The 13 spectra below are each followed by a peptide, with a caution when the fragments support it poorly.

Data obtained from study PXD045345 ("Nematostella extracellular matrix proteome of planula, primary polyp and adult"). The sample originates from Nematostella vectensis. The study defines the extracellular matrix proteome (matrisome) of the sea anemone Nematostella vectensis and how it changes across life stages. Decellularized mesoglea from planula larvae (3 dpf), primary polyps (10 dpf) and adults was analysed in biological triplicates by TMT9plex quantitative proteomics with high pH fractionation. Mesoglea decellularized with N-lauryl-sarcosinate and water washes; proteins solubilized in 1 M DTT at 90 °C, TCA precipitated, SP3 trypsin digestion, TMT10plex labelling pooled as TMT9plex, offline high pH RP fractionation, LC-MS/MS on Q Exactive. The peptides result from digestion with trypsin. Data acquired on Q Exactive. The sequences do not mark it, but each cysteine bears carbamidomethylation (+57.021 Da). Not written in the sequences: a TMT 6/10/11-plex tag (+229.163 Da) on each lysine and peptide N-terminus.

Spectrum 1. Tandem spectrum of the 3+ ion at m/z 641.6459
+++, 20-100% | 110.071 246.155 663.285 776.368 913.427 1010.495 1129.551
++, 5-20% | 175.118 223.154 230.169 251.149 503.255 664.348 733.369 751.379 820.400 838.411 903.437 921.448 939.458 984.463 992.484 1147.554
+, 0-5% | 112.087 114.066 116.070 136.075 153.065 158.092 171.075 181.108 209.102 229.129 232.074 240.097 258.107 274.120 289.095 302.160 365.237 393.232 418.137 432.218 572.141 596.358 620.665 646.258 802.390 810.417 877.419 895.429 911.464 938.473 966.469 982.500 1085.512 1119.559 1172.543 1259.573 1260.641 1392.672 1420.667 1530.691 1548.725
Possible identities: {"YGDVSSTAHLCAGEAR": "99%"}
Mass error: +0.2 ppm
Cleavages seen: 13 of 15
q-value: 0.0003
Precursor neutral mass: 1921.916 Da
Stretches of unproven order: G2-V4
Fragment annotation: 110.071 -> imm H, 112.087 -> imm R-NH3, 136.075 -> imm Y, 158.092 -> y1-NH3+, 175.118 -> y1+, 181.108 -> int AH-CO, 209.102 -> int AH, 223.154 -> int HL-CO, 229.129 -> y2-NH3+, 230.169 -> cleaved tag, 232.074 -> int CA, 240.097 -> int AGE-H2O, 246.155 -> y2+, 251.149 -> int HL, 258.107 -> int AGE, 274.120 -> int LC, 289.095 -> int CAG, 365.237 -> a1+, 393.232 -> b1+, 418.137 -> int CAGE, 432.218 -> y4+, 503.255 -> y5+, 646.258 -> y6-NH3+, 663.285 -> y6+, 664.348 -> b4+, 733.369 -> b5-H2O+, 751.379 -> b5+, 776.368 -> y7+, 810.417 -> a6+, 820.400 -> b6-H2O+, 838.411 -> b6+, 911.464 -> a7+, 913.427 -> y8+, 921.448 -> b7-H2O+, 939.458 -> b7+, 982.500 -> a8+, 984.463 -> y9+, 992.484 -> b8-H2O+, 1010.495 -> b8+, 1085.512 -> y10+, 1119.559 -> a9+, 1129.551 -> b9-H2O+, 1147.554 -> b9+, 1172.543 -> y11+, 1259.573 -> y12+, 1260.641 -> b10+, 1392.672 -> a11+, 1420.667 -> b11+, 1530.691 -> y15+, 1548.725 -> b13+

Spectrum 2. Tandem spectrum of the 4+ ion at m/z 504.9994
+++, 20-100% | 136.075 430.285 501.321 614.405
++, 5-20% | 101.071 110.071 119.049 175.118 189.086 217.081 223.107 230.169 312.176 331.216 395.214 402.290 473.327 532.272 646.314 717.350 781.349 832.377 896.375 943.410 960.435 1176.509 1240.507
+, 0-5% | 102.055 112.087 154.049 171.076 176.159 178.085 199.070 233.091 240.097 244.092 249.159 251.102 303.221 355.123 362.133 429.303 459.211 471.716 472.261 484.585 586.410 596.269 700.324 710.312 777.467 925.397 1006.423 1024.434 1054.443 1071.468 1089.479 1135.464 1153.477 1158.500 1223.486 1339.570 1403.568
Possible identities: {"TVAIYSEQDANHM[Oxidation]HR": "99%"}
Mass error: -0.1 ppm
Cleavages seen: 14 of 14
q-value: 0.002
Precursor neutral mass: 2015.968 Da
Stretches of unproven order: none
Fragment annotation: 101.071 -> imm Q, 102.055 -> imm E, 110.071 -> imm H, 112.087 -> imm R-NH3, 136.075 -> imm Y, 175.118 -> y1+, 189.086 -> int SE-CO, 199.070 -> int SE-H2O, 217.081 -> int SE, 223.107 -> int YS-CO, 230.169 -> cleaved tag, 233.091 -> int YS-H2O, 244.092 -> int QD, 251.102 -> int YS, 303.221 -> a1+, 312.176 -> y2+, 331.216 -> b1+, 395.214 -> y3-CH4SO+, 402.290 -> a2+, 430.285 -> b2+, 459.211 -> y3+, 473.327 -> a3+, 501.321 -> b3+, 532.272 -> y4-CH4SO+, 586.410 -> a4+, 596.269 -> y4+, 614.405 -> b4+, 646.314 -> y5-CH4SO+, 710.312 -> y5+, 717.350 -> y6-CH4SO+, 777.467 -> b5+, 781.349 -> y6+, 832.377 -> y7-CH4SO+, 896.375 -> y7+, 960.435 -> y8-CH4SO+, 1006.423 -> y8-H2O+, 1024.434 -> y8+, 1089.479 -> y9-CH4SO+, 1135.464 -> y9-H2O+, 1153.477 -> y9+, 1176.509 -> y10-CH4SO+, 1223.486 -> y10-NH3+, 1240.507 -> y10+, 1339.570 -> y11-CH4SO+, 1403.568 -> y11+

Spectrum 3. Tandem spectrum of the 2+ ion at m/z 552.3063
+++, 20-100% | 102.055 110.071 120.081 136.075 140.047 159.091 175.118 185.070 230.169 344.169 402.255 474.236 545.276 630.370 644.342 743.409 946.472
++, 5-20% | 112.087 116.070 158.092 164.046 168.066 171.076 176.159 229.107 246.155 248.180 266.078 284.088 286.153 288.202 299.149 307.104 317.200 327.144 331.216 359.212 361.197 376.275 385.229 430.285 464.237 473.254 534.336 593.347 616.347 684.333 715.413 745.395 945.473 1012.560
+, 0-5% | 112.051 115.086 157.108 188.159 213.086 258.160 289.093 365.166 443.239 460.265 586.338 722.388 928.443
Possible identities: {"EDAVVWR": "85%"}
Mass error: +0.6 ppm
Cleavages seen: 6 of 6
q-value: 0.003
Precursor neutral mass: 1102.598 Da
Stretches of unproven order: none
Fragment annotation: 102.055 -> imm E, 112.087 -> imm R-NH3, 157.108 -> y1-H2O+, 158.092 -> y1-NH3+, 159.091 -> imm W, 175.118 -> y1+, 230.169 -> cleaved tag, 258.160 -> int VW-CO, 286.153 -> int VW, 331.216 -> a1+, 344.169 -> y2-NH3+, 359.212 -> b1+, 361.197 -> y2+, 443.239 -> y3-NH3+, 460.265 -> y3+, 474.236 -> b2+, 545.276 -> b3+, 616.347 -> a4+, 630.370 -> y5+, 644.342 -> b4+, 715.413 -> a5+, 743.409 -> b5+, 745.395 -> y6+

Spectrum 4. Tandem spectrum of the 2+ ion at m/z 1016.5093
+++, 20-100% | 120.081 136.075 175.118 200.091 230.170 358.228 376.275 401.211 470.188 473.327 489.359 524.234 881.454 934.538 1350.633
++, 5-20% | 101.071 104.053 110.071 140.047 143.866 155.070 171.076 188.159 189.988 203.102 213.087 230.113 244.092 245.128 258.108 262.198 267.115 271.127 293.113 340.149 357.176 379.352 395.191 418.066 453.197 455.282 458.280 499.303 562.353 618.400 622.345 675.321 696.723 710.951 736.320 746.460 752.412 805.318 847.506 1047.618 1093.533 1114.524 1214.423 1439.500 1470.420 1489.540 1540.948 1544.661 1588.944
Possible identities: unknown
Precursor neutral mass: 2031.004 Da

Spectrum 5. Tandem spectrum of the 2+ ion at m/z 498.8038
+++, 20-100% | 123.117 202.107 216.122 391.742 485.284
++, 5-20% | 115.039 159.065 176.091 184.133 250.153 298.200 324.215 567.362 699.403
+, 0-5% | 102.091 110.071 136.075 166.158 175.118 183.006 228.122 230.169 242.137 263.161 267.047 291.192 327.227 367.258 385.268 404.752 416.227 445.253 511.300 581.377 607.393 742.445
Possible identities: not identified
Precursor neutral mass: 995.593 Da

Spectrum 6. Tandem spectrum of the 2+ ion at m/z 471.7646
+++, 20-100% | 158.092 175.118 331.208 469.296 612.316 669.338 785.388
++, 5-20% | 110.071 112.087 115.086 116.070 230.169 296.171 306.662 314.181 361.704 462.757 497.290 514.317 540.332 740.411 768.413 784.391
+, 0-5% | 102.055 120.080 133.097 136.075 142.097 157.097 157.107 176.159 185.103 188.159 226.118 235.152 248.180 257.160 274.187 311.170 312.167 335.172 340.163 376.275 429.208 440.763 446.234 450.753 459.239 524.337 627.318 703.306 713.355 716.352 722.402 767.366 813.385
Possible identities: no peptide assigned
Precursor neutral mass: 941.515 Da

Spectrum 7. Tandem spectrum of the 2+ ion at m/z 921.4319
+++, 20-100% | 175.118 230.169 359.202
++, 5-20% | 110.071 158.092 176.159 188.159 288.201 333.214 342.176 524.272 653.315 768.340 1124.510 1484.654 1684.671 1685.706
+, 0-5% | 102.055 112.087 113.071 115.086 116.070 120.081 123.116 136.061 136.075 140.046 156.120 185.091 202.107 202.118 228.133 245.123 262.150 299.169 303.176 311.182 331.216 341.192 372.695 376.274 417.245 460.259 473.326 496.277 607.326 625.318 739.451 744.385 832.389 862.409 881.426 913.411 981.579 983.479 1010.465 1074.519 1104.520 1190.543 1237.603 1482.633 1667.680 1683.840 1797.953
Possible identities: {"MYEDLENLMDPSR": "99%"}
Mass error: -2.5 ppm
Cleavages seen: 10 of 12
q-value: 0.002
Precursor neutral mass: 1840.849 Da
Stretches of unproven order: M1-Y2, M9-D10
Fragment annotation: 102.055 -> imm E, 112.087 -> imm R-NH3, 136.075 -> imm Y, 158.092 -> y1-NH3+, 175.118 -> y1+, 185.091 -> int PS, 228.133 -> int NL, 230.169 -> cleaved tag, 245.123 -> y2-NH3+, 262.150 -> y2+, 333.214 -> a1+, 341.192 -> y3-H2O+, 342.176 -> y3-NH3+, 359.202 -> y3+, 496.277 -> a2+, 524.272 -> b2+, 625.318 -> a3+, 653.315 -> b3+, 768.340 -> b4+, 832.389 -> y7+, 881.426 -> b5+, 1010.465 -> b6+, 1074.519 -> y9+, 1124.510 -> b7+, 1237.603 -> b8+

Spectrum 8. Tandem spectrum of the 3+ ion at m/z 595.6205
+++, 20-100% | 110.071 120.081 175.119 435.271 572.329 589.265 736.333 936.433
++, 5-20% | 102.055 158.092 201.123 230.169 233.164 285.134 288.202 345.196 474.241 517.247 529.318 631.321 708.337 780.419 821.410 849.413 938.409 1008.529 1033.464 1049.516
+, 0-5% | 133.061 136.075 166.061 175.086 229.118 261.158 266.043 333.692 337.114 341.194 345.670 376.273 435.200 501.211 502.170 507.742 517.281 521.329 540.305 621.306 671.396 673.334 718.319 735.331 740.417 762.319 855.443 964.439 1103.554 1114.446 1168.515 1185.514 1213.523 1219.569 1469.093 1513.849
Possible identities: no reliable match
Precursor neutral mass: 1783.840 Da

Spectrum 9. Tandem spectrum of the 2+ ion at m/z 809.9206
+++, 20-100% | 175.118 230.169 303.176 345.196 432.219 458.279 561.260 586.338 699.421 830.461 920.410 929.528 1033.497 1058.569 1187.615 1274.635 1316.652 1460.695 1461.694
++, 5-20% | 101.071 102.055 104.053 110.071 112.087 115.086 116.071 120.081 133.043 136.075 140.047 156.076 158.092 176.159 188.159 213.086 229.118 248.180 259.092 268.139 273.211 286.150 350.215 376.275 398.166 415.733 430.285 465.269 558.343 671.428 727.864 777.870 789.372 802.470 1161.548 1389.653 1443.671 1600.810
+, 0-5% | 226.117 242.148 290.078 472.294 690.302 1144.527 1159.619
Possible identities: {"MAILRDEEEQR": "45%"}
Precursor neutral mass: 1617.827 Da
Fragment annotation: 101.071 -> imm Q, 102.055 -> imm E, 104.053 -> imm M, 112.087 -> imm R-NH3, 158.092 -> y1-NH3+, 175.118 -> y1+, 230.169 -> cleaved tag, 286.150 -> y2-NH3+, 303.176 -> y2+, 432.219 -> y3+, 465.269 -> b6++, 561.260 -> y4+, 690.302 -> y5+, 929.528 -> b6+, 1058.569 -> b7+, 1159.619 -> a8+, 1187.615 -> b8+, 1316.652 -> b9+

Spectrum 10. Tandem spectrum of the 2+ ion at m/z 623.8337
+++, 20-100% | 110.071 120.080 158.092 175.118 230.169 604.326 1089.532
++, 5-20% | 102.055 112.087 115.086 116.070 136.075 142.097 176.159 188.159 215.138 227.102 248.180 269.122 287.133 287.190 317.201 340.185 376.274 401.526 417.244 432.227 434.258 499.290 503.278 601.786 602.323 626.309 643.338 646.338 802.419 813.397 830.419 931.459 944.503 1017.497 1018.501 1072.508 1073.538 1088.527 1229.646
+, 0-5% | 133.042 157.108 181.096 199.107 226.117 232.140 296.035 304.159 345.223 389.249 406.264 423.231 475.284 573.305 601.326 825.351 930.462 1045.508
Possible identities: {"SWTPELER": "85%"}
Mass error: -2.2 ppm
Cleavages seen: 6 of 7
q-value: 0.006
Precursor neutral mass: 1245.653 Da
Stretches of unproven order: P4-E5
Fragment annotation: 102.055 -> imm E, 112.087 -> imm R-NH3, 157.108 -> y1-H2O+, 158.092 -> y1-NH3+, 175.118 -> y1+, 230.169 -> cleaved tag, 287.133 -> y2-NH3+, 304.159 -> y2+, 317.201 -> b1+, 340.185 -> int PEL, 417.244 -> y3+, 475.284 -> a2+, 503.278 -> b2+, 604.326 -> b3+, 626.309 -> y5-NH3+, 643.338 -> y5+, 802.419 -> a5+, 830.419 -> b5+, 930.462 -> y7+

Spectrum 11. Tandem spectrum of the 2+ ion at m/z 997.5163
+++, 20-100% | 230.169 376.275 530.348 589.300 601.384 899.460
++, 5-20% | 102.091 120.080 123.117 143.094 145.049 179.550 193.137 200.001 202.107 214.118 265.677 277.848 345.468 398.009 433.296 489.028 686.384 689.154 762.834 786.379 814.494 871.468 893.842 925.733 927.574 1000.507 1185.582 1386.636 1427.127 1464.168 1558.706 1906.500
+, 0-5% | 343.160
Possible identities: unidentified
Precursor neutral mass: 1993.018 Da

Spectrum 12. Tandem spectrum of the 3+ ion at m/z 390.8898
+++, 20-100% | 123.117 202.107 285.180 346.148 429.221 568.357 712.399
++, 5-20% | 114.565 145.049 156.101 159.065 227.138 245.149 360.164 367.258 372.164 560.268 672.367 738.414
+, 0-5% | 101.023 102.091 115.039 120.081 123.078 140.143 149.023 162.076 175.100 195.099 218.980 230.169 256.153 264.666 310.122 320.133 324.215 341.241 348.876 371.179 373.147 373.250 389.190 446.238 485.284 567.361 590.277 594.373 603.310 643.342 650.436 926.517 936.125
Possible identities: unidentified
Precursor neutral mass: 1169.648 Da

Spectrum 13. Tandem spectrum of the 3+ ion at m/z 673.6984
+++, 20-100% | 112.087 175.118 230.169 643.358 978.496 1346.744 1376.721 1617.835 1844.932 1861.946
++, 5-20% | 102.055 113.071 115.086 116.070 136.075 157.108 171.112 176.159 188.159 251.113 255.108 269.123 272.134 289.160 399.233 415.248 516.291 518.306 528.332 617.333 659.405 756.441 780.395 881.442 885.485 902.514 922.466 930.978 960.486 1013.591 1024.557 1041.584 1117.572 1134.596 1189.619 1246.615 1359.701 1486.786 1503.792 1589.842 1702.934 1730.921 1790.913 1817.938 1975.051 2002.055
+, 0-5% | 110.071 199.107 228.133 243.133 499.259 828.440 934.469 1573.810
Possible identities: none found
Precursor neutral mass: 2018.073 Da